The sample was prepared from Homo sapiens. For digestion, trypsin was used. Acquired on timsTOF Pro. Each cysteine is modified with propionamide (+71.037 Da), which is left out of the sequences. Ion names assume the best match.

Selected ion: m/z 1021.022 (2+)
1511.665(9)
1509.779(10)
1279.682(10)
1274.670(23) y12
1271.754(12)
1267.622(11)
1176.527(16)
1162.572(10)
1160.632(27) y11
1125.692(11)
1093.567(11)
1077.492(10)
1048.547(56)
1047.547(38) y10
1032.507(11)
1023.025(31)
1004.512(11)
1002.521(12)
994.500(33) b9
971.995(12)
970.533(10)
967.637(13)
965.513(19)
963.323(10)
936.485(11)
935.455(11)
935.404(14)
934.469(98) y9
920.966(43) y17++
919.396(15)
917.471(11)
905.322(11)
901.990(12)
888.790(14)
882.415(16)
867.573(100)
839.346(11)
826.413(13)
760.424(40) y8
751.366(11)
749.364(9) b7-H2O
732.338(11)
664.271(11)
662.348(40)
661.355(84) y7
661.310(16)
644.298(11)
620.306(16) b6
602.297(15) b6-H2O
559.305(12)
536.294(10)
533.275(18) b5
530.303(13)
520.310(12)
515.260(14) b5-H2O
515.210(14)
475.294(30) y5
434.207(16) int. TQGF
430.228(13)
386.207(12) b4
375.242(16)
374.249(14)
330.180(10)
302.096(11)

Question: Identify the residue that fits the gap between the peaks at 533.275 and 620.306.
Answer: Observed difference: 87.031. Matching residue: serine (S). Residue mass: 87.032.

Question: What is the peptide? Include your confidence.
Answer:
* VTQGFSFNILCVGETGIGK, probability 0.99

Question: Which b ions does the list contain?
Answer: b4, b5, b6 and b9.

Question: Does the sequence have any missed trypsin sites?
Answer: No, none.

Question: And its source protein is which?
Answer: Septin-8 (SEPTIN8, Q92599), residues 39 to 57.